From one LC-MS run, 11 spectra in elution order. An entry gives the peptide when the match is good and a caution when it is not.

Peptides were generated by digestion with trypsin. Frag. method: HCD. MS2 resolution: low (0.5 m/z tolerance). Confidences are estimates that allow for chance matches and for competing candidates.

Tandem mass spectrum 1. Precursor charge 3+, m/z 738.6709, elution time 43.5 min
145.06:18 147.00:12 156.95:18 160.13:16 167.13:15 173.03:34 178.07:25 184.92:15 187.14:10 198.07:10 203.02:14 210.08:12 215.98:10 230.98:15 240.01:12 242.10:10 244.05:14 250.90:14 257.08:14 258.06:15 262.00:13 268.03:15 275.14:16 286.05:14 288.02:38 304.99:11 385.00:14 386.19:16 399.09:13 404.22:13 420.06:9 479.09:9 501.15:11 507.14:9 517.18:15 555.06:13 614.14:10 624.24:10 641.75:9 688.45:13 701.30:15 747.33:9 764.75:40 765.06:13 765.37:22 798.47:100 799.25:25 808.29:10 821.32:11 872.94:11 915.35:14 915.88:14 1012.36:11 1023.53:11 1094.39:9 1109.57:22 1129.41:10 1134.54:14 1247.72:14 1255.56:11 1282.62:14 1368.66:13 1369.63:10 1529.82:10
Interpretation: N(deam)GDPSTLC(cam)SGDSSHPALLEQK [98%]
Peak labels:
- 147.00: y1
- 275.14: y2
- 404.22: y3
- 517.18: y4
- 701.30: y6
- 798.47: y7
- 1109.57: y10
- 1368.66: y13
- 764.75: y14^2+
- 821.32: y15^2+
- 915.88: y17^2+
- 173.03: b2
- 288.02: b3
- 385.00: b4
- 386.19: y3-18
- 145.06: a2
- 1369.63: y13 M+1

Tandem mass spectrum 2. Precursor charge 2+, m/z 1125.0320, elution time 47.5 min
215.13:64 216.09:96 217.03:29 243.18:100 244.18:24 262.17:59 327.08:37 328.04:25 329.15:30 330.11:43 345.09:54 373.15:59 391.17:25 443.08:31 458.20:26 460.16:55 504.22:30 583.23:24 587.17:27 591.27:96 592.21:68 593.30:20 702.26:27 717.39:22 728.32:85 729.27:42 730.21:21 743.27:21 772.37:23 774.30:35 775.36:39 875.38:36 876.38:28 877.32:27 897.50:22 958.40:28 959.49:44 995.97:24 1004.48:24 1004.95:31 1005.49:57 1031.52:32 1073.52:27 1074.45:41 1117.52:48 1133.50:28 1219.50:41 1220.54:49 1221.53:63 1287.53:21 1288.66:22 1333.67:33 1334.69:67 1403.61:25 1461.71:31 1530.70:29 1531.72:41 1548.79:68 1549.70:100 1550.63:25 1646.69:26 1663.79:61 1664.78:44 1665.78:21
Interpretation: IESQENSKLSQ(deam)EFHSLEDK [70%]; alternatively IESQEN(deam)SKLSQEFHSLEDK [25%]
Too few site-determining ions to place the modification firmly.
Peak labels, assuming the first:
- 262.17: y2
- 391.17: y3
- 504.22: y4
- 591.27: y5
- 728.32: y6
- 875.38: y7
- 1004.48: y8
- 1133.50: y9
- 1220.54: y10
- 1333.67: y11
- 1461.71: y12
- 1548.79: y13
- 775.36: y13^2+
- 243.18: b2
- 330.11: b3
- 458.20: b4
- 587.17: b5
- 1530.70: y13-18
- 215.13: a2
- 729.27: y6 M+1

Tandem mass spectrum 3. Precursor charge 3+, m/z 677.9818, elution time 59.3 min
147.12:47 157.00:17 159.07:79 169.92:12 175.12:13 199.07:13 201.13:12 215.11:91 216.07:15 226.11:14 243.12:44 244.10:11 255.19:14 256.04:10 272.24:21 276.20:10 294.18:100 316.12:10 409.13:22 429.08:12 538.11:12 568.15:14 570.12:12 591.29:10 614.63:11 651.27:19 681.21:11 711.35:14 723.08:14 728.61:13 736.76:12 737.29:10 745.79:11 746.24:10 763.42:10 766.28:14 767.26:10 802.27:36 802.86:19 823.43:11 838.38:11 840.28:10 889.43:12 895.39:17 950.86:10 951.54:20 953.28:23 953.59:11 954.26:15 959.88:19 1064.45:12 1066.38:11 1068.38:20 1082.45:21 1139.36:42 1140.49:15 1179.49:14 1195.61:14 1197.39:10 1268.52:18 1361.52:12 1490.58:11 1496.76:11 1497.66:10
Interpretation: IEWLESH(cam)QDADIEDFK [65%]; alternatively IEWLESHQD(cam)ADIEDFK [5%]; alternatively none of these [30%]
Too few site-determining ions to place the modification firmly.
Peak labels, assuming the first:
- 147.12: y1
- 294.18: y2
- 409.13: y3
- 538.11: y4
- 651.27: y5
- 766.28: y6
- 1361.52: y11
- 681.21: y11^2+
- 1490.58: y12
- 745.79: y12^2+
- 802.27: y13^2+
- 895.39: y14^2+
- 959.88: y15^2+
- 243.12: b2
- 429.08: b3
- 1195.61: b9
- 276.20: y2-18
- 736.76: y12-18^2+
- 215.11: a2
- 159.07: imm W

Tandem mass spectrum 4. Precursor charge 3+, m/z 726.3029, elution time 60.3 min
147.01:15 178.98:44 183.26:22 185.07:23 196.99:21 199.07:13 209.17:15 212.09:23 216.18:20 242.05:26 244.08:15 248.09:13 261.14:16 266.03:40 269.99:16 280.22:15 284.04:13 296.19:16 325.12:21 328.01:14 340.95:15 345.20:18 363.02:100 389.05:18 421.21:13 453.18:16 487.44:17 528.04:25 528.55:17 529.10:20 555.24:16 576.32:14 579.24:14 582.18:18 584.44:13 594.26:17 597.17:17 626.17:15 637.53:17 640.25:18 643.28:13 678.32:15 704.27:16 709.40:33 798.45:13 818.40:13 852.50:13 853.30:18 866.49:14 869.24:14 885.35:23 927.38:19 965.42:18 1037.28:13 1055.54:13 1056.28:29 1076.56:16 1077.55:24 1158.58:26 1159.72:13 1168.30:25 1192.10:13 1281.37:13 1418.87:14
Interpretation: AC(cam)HC(cam)PDAGGELIC(cam)YPLPSC(cam) [99%]
Peak labels:
- 178.98: y1
- 266.03: y2
- 363.02: y3
- 185.07: b3^2+
- 626.17: b5
- 869.24: b8
- 528.04: b10^2+
- 1168.30: b11
- 1281.37: b12
- 555.24: y5-18
- 1037.28: b10-18

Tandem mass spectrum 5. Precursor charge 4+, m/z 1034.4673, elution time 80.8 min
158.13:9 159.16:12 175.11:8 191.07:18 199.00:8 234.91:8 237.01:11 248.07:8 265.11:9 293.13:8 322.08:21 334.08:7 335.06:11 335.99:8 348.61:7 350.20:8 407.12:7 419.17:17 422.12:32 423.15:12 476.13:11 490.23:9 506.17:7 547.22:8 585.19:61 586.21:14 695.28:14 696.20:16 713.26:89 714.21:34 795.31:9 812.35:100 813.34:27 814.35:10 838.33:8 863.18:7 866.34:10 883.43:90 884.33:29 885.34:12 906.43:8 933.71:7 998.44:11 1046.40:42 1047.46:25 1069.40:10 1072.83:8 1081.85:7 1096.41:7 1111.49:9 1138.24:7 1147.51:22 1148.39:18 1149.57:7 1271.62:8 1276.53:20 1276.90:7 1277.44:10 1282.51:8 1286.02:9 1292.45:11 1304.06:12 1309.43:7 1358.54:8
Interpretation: MKYWGVASFLQKGN(deam)DDHWIVDTDYDTYAVQYSC(cam)R picked at isotope +2 [60%]; alternatively MKYWGVASFLQ(deam)KGNDDHWIVDTDYDTYAVQYSC(cam)R picked at isotope +2 [20%]; alternatively MKYWGVASFLQKGNDDHWIVDTDYDTYAVQYSC(cam)R picked at isotope +3 [5%]; alternatively none of these [15%]
Deamidation and a 13C precursor both add about 1 Da.
Peak labels, assuming the first:
- 175.11: y1
- 335.06: y2
- 422.12: y3
- 585.19: y4
- 293.13: y4^2+
- 713.26: y5
- 812.35: y6
- 407.12: y6^2+
- 883.43: y7
- 1046.40: y8
- 1147.51: y9
- 334.08: b5^2+
- 419.17: b7^2+
- 158.13: y1-17
- 695.28: y5-18
- 696.20: y5-17
- 795.31: y6-17
- 866.34: y7-17
- 906.43: b8-17
- 1069.40: y17-17^2+ or y17-18^2+
- 159.16: imm W
- 586.21: y4 M+1
- 714.21: y5 M+1
- 813.34: y6 M+1
- 884.33: y7 M+1
- 1047.46: y8 M+1
- 1148.39: y9 M+1

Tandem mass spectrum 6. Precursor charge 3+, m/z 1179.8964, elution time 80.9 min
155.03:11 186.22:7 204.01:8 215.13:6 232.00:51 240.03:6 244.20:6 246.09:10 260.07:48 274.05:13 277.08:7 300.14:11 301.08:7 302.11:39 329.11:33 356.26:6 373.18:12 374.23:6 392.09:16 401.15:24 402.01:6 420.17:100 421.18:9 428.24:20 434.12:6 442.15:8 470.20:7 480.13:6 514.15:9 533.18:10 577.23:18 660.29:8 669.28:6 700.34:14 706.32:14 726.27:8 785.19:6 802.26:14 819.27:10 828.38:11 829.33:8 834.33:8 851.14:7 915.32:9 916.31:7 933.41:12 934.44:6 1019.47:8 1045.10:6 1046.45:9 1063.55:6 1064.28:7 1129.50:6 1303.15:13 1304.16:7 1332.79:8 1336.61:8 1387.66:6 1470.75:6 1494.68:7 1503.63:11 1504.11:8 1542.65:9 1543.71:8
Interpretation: C(cam)VC(cam)LPGFVPSDKPNYC(cam)TPLNTALNLEKDSDL [90%]
Peak labels:
- 577.23: y5
- 706.32: y6
- 819.27: y7
- 1046.45: y9
- 1542.65: y14
- 1503.63: y27^2+
- 260.07: b2
- 420.17: b3
- 533.18: b4
- 834.33: b7
- 669.28: b6-18
- 232.00: a2
- 392.09: a3
- 802.26: y7-17 or y21-17^3+
- 915.32: b8-18 or y8-18
- 933.41: y8 or b8
- 1303.15: y23^2+ or b23^2+
- 421.18: b3 M+1

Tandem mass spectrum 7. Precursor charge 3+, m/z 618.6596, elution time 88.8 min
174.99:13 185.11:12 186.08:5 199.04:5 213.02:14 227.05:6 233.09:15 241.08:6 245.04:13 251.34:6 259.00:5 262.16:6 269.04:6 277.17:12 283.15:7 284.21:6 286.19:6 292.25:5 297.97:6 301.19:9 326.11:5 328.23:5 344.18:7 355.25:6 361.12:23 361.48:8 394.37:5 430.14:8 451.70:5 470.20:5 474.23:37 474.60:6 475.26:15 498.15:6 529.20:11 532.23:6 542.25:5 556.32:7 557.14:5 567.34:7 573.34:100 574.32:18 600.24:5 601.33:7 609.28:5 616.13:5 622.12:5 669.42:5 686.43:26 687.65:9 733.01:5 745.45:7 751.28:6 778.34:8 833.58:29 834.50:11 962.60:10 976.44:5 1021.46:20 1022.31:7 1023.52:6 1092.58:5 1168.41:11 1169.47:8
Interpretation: (cam)-DKEVSFEEFIVLVSR [70%]; alternatively none of these [30%]
Peak labels:
- 174.99: y1
- 262.16: y2
- 361.12: y3
- 474.23: y4
- 573.34: y5
- 686.43: y6
- 833.58: y7
- 962.60: y8
- 301.19: b2
- 430.14: b3
- 529.20: b4
- 616.13: b5
- 1021.46: b8
- 1168.41: b9
- 245.04: y2-17
- 556.32: y5-17
- 669.42: y6-17
- 283.15: b2-18
- 574.32: y5 M+1
- 834.50: y7 M+1
- 1022.31: b8 M+1
- 1169.47: b9 M+1

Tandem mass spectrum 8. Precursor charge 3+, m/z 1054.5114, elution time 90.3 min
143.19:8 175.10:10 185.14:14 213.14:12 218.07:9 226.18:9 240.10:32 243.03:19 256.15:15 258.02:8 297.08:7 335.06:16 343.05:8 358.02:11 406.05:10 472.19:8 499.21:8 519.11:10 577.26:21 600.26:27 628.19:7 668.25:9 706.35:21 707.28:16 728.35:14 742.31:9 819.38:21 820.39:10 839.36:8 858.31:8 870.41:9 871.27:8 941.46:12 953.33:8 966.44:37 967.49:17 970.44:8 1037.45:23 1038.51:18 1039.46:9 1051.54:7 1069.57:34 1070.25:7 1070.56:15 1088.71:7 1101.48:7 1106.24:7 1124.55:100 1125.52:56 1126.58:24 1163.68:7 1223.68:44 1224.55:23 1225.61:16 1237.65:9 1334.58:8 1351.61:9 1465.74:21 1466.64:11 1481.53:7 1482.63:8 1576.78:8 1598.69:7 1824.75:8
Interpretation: VIEKPTGSEQPAGC(cam)LENQVSAFLEEIC(cam)R [99%]
Peak labels:
- 175.10: y1
- 335.06: y2
- 577.26: y4
- 706.35: y5
- 819.38: y6
- 966.44: y7
- 1037.45: y8
- 1124.55: y9
- 1223.68: y10
- 1351.61: y11
- 1465.74: y12
- 213.14: b2
- 668.25: b6
- 941.46: b9
- 1069.57: b10
- 1237.65: b12
- 728.35: b14^2+
- 970.44: b18^2+
- 1334.58: y11-17
- 1576.78: y13-18
- 1051.54: b10-18
- 185.14: a2
- 820.39: y6 M+1
- 967.49: y7 M+1
- 1038.51: y8 M+1
- 1125.52: y9 M+1
- 1224.55: y10 M+1
- 1466.64: y12 M+1

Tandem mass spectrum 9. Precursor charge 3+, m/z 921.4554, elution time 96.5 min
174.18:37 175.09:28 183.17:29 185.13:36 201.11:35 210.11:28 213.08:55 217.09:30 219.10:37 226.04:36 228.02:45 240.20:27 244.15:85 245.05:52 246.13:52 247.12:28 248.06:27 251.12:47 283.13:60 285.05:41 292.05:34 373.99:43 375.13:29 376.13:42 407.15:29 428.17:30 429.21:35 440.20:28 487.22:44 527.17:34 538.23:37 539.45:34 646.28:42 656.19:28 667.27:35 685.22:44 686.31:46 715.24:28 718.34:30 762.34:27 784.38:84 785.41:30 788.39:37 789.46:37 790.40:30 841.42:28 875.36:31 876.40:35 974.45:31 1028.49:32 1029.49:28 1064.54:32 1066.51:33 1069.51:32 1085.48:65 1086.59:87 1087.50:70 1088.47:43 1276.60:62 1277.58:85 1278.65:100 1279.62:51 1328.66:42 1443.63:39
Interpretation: (cam)-STLSVTC(cam)LVTGFYPDYIAVEWQR [35%]; alternatively none of these [65%]
Peak labels:
- 788.39: y6
- 1064.54: y8
- 1276.60: y10
- 646.28: b6
- 285.05: y2-18
- 428.17: b4-18

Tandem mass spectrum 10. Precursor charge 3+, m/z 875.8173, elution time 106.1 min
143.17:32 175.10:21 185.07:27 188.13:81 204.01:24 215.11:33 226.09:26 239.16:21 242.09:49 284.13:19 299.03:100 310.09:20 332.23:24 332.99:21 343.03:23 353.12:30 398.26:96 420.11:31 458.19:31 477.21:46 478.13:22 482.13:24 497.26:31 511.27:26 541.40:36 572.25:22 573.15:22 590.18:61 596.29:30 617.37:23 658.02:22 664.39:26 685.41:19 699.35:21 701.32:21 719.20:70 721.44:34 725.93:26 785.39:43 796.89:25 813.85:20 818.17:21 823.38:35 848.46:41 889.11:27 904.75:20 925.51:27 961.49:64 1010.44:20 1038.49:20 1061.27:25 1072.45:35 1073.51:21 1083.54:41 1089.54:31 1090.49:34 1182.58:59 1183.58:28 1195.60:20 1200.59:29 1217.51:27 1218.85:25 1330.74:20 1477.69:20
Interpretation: (cam)-IQVLTDKIDVLLQQIEELGSEGK [70%]; alternatively none of these [30%]
Peak labels:
- 204.01: y2
- 420.11: y4
- 477.21: y5
- 239.16: y5^2+
- 590.18: y6
- 719.20: y7
- 848.46: y8
- 961.49: y9
- 1089.54: y10
- 1217.51: y11
- 1330.74: y12
- 299.03: b2
- 398.26: b3
- 511.27: b4
- 1083.54: b9
- 1182.58: b10
- 572.25: y6-18
- 701.32: y7-18
- 143.17: a1
- 699.35: a6
- 1183.58: b10 M+1

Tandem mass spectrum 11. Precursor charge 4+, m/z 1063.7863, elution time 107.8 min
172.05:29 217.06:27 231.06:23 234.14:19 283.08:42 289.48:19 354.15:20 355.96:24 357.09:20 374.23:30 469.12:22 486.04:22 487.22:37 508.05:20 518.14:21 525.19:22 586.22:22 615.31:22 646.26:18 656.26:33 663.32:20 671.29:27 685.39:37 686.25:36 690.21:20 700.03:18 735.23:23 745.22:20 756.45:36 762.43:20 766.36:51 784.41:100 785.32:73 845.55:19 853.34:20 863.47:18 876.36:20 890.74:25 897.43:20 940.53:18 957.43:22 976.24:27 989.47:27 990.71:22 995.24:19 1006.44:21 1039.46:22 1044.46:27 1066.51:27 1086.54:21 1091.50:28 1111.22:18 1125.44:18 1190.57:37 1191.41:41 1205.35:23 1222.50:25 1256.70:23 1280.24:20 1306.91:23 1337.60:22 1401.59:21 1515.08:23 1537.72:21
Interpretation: LHTDAFVPGQPFELQFLVLENEYQVFVNNKPIC(cam)QFA [90%]
Peak labels:
- 525.19: y4
- 735.23: y6
- 863.47: y7
- 1091.50: y9
- 1190.57: y10
- 1337.60: y11
- 685.39: b6
- 784.41: b7
- 1066.51: b10
- 656.26: b12^2+
- 766.36: b7-18
- 234.14: b4^2+ or b2-17